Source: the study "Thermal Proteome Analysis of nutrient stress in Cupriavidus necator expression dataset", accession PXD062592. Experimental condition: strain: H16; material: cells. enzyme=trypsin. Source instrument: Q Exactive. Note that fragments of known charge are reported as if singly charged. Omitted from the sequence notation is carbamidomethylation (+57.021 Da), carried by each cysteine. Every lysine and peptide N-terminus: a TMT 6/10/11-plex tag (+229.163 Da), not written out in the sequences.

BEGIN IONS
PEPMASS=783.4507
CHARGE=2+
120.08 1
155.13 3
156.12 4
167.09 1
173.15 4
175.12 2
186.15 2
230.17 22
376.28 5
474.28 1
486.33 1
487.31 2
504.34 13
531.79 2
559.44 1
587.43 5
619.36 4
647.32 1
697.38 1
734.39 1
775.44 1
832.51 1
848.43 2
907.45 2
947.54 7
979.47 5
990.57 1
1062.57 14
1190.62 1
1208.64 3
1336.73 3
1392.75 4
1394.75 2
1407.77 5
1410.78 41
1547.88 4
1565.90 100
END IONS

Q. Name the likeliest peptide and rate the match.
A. KMNDDQK
Confidence: 99%

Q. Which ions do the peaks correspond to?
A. whole tag at 230.17; y1 at 376.28; b4 2+ at 474.28; y2-H2O at 486.33; y2-NH3 at 487.31; y2 at 504.34; b5 2+ at 531.79; a1 at 559.44; b1 at 587.43; y3 at 619.36; y4 at 734.39; b3 at 832.51; y5 at 848.43; b4 at 947.54; y6 at 979.47; b5 at 1062.57; b6 at 1190.62; precursor at 1565.90

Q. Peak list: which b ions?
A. b1, b3, b4, b5 and b6.